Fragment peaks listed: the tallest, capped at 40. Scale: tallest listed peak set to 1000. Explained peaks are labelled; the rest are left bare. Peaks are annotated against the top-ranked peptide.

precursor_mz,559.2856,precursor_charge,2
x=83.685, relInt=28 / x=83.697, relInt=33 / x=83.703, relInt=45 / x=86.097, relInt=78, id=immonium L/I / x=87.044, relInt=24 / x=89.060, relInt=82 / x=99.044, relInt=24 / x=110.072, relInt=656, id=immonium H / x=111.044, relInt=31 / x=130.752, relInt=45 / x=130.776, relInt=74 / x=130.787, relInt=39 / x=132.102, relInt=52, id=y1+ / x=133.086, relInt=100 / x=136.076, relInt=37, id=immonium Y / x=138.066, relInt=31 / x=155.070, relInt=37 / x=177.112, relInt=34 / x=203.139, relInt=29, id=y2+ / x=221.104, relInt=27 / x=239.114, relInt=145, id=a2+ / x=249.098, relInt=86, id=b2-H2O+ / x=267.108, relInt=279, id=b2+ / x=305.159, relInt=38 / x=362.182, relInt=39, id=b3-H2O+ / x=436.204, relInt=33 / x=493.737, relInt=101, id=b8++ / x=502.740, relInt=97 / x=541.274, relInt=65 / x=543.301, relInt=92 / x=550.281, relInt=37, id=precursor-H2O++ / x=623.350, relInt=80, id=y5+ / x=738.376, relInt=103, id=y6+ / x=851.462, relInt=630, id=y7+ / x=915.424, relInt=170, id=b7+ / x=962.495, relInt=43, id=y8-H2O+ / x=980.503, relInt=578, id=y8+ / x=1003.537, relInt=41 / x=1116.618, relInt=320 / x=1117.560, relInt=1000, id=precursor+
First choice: HEIDRYTAI - 99%
Precursor mass error: +0.2 ppm
Matched intensity: 76%
Backbone bonds with an ion: 6 of 8
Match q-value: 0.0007
Protein's organism: Homo sapiens
Observed mass: 1116.557 Da
Residues whose order the peaks leave open: R5-T7

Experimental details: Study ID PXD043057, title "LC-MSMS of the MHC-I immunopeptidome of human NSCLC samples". The sample was sourced from Homo sapiens. Conditions of this sample: material: lung tumor tissue; clinical group: non-small cell lung carcinoma; extract: MHC class I immunoprecipitation (W6/32), eluted peptides. No protease step here; the peptides were measured undigested. Instrument used: orbitrap.